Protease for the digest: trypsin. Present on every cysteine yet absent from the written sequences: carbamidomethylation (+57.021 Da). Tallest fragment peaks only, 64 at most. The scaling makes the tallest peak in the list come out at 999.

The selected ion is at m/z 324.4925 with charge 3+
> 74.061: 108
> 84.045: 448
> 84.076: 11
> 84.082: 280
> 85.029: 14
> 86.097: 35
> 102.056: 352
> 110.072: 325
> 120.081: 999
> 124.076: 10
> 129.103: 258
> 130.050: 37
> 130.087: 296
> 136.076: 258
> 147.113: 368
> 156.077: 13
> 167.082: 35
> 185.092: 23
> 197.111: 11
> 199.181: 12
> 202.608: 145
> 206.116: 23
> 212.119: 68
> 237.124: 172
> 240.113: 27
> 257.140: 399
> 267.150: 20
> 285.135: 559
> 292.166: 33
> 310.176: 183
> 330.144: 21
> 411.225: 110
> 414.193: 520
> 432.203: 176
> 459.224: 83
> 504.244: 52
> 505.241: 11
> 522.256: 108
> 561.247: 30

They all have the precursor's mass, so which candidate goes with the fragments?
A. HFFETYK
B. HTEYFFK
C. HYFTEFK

Answer: A

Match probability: 98%
Peak assignments: 120.081 is Imm-F, 285.135 is b2, 414.193 is b3-18, 84.045 is Imm-E-18, 257.140 is a2, 147.113 is y1, 102.056 is Imm-E, 110.072 is Imm-H, 130.087 is y1-17, 84.082 is Imm-K-17, 136.076 is Imm-Y, 129.103 is y1-18, 310.176 is y2, 432.203 is b3, 411.225 is y3, 74.061 is y1(2+), 522.256 is y4-18, 292.166 is y2-18, 561.247 is b4, 206.116 is y3(2+), 197.111 is y3-18(2+)